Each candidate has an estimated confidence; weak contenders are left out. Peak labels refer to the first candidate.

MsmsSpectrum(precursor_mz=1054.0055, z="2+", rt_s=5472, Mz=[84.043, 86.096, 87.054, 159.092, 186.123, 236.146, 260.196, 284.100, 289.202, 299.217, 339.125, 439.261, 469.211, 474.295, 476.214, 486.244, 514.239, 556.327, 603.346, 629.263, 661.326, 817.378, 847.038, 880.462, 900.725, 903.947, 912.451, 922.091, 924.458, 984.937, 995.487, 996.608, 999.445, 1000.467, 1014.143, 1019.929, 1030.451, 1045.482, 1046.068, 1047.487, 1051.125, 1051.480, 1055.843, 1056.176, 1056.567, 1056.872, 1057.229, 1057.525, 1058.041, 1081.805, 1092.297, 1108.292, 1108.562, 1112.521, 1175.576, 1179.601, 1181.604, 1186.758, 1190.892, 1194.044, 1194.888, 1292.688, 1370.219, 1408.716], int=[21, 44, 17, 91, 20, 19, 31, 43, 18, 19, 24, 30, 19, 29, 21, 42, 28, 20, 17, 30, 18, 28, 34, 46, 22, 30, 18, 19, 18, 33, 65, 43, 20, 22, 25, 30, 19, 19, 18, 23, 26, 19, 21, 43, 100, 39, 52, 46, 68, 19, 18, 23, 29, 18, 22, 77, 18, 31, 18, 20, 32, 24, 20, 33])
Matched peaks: 260.196 [y_2 +LK] | 474.295 [y_4 +DV] | 880.462 [y_7 +FMQ] | 995.487 [y_8 +D] | 1108.562 [y_9 +I] | 1179.601 [y_10 +A] | 1292.688 [y_11 +L] | 903.947 [y_16 2+] | 514.239 [b_4] | 629.263 [b_5 +D] | 999.445 [b_9] | 1112.521 [b_10 +I] | 284.100 [b_2-NH3] | 486.244 [a_4] | 1045.482 [precursor-NH3 2+] | 84.043 [imm Q-NH3] | 86.096 [imm L/I] | 87.054 [imm N] | 159.092 [imm W]
Peptide matches: {"WNNVDADLAIDFMQDVLK": "99%"}
Mods: none
Monoisotopic mass: 2106.0092 Da
Share of listed intensity explained: 36%
Backbone bonds with an ion: 10 of 17
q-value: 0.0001
From protein: EF-hand domain-containing protein (MEALZ_0971, G4T3W6)
Protein positions: 137-154
Protein's organism: Methylotuvimicrobium alcaliphilum
Order not shown by the fragments: W1-N2, N3-V4, A6-D7, F12-Q14, D15-V16, L17-K18

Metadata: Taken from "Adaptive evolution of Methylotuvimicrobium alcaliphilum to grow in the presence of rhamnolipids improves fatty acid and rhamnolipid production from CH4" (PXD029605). Sample from Methylotuvimicrobium alcaliphilum 20Z. Conditions of this sample: material: cells; medium: Pi medium with methane. Proteins were proteolysed with trypsin. Mass spectrometer: 6550 iFunnel Q-TOF LC/MS.